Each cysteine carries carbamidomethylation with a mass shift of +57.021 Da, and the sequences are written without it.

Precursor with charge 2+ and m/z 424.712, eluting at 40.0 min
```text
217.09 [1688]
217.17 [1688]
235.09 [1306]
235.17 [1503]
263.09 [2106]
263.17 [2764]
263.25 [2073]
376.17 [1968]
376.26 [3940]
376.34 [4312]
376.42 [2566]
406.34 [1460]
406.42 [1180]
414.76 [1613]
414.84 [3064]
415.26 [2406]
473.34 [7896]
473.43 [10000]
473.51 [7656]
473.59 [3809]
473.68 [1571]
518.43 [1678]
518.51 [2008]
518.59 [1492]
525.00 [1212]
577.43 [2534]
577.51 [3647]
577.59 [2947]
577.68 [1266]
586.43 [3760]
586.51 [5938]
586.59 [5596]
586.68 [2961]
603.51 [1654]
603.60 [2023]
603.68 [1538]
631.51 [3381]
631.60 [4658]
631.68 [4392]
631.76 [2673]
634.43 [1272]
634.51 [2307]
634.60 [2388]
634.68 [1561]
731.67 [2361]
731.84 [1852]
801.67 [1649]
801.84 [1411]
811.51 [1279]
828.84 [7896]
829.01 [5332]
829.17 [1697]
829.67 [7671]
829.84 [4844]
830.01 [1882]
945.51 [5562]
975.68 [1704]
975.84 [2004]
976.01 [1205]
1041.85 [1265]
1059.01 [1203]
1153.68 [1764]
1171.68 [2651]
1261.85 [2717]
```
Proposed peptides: no confident match

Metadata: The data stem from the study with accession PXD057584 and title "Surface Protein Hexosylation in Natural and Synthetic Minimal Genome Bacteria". The study's record names Mycoplasmoides genitalium G37 and Mycoplasma mycoides subsp. capri str. GM12. The sample: strain: JCVI-Syn3A; material: membrane-enriched cell fraction; genotype: synthetic minimal genome; medium: SP4 medium with 3 mg/mL maltose; time: stationary phase; extract: trypsin/Lys-C digest, C18 cleanup. The proteins had been digested by trypsin. Measurements were performed with LTQ Orbitrap Velos Pro as the instrument. Fragments were measured at unit resolution, so match them within 0.5 m/z.